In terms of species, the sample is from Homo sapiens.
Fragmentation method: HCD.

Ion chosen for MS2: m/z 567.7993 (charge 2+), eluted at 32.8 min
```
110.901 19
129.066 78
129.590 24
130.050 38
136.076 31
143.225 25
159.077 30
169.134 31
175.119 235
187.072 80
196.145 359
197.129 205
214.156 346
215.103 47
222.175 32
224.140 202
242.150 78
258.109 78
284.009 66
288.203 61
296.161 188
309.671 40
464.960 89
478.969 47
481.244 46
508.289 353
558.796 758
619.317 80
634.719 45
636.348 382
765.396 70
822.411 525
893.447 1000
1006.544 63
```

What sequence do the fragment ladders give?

Precursor (2+) at m/z 567.7993: neutral mass 1133.584 Da.

Reading from the C-terminal end, the y series starts at water plus a proton (19.018):
y1 175.119: +156.101 = R
y2 288.203: +113.084 = L/I
y4 508.289: +220.086 = perhaps G + Y (order unknown)
y5 636.348: +128.059 = Q
y6 765.396: +129.048 = E
y7 822.411: +57.015 = G
y8 893.447: +71.036 = A
Delta mass, final y ion to intact peptide (MH+): 241.14 = perhaps L/I + Q (order unknown)

So far the sequence reads {241.14}AGEQ{220.086}LR, with masses in place of the unread parts. L = Leu or Ile.

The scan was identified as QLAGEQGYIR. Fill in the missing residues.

QL accounts for the 241.14 gap (calc. 241.143).
GY accounts for the 220.086 gap (calc. 220.085).
The peptide's calculated mass is 1133.583 Da.

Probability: 99%
Identified fragments: 175.119: y1; 288.203: y2; 508.289: y4; 636.348: y5; 765.396: y6; 822.411: y7; 893.447: y8; 242.150: b2; 619.317: y5-NH3; 224.140: b2-H2O; 296.161: b3-NH3; 481.244: b5-H2O; 214.156: a2; 558.796: precursor-H2O++; 129.066: internal AG; 159.077: internal GE-CO; 187.072: internal GE; 258.109: internal EQ; 136.076: imm. Y